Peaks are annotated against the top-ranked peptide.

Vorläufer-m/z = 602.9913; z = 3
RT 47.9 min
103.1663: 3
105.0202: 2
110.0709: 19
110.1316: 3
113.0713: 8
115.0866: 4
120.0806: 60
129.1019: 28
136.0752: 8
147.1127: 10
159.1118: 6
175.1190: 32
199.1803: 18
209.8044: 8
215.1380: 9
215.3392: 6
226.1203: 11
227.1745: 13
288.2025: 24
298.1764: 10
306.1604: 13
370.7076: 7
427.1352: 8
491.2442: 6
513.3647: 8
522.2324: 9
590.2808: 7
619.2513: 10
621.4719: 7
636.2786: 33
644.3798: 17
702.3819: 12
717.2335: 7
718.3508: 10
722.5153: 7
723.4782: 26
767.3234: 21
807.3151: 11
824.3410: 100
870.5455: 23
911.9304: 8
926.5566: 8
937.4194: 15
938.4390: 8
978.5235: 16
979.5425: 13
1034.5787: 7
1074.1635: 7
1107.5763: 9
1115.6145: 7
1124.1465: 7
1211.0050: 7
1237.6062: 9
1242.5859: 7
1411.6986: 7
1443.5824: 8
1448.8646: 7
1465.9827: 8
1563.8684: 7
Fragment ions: 175.12 (y1), 306.16 (y2), 522.23 (y4), 636.28 (y5), 767.32 (y6), 824.34 (y7), 937.42 (y8), 227.17 (b2), 723.48 (b7), 870.55 (b8), 619.25 (y5-NH3), 807.32 (y7-NH3), 199.18 (a2), 298.18 (PLS internal), 120.08 (F immonium)
Sequences that fit:
* LLKPLSAFIGMNSEMR, very high, 99%
Theoretical neutral mass: 1805.9532 Da | Mass error: -0.6 ppm | Bond coverage: 9 of 15 | Neutral mass: 1805.952 Da | Stretches of unproven order: K3-A7, S13-E14

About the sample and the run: Recorded for this sample: run type: standard. Note that fragmentation was by HCD. Source: synthetic peptides.